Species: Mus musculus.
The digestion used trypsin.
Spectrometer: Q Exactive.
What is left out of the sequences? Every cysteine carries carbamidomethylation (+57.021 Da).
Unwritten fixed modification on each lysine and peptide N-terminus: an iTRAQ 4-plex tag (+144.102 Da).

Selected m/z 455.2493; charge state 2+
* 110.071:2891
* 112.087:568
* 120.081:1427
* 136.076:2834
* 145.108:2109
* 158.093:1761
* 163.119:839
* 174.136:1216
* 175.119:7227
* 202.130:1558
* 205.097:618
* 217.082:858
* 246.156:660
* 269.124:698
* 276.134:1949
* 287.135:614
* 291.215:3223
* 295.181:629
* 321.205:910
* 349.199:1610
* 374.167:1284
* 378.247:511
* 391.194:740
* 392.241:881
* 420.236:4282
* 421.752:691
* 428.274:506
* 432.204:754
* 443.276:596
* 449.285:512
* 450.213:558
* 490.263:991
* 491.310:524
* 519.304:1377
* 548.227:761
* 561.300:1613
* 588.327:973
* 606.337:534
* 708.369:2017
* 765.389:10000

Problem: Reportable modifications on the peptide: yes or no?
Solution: Negative.

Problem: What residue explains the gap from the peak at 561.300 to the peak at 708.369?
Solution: Here the gap is 147.069, a match for phenylalanine (F) with its residue mass of 147.068.

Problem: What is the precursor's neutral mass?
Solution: 908.484 Da. Working: subtract the proton mass 1.00728 from the m/z, then multiply by 2.

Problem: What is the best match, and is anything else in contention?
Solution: {"GFAVSER": "99%"}

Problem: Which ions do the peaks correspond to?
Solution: 112.09 [immonium R-NH3] | 120.08 [immonium F] | 145.11 [intact tag] | 158.09 [y1-NH3] | 174.14 [a1] | 175.12 [y1] | 202.13 [b1] | 217.08 [internal-SE] | 287.14 [y2-NH3] | 321.21 [a2] | 349.20 [b2] | 374.17 [y3-NH3] | 391.19 [y3] | 392.24 [a3] | 420.24 [b3] | 490.26 [y4] | 491.31 [a4] | 519.30 [b4] | 561.30 [y5] | 588.33 [b5-H2O] | 606.34 [b5] | 708.37 [y6]

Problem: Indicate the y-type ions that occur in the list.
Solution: y1, y3, y4, y5 and y6.

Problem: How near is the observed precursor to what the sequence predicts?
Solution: Compared with the calculated m/z (455.2492), the error amounts to +0.3 ppm.

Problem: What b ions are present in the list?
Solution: b1, b2, b3, b4 and b5.

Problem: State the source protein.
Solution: Isochorismatase domain-containing protein 1 (Isoc1, Q91V64), residues 85 to 91.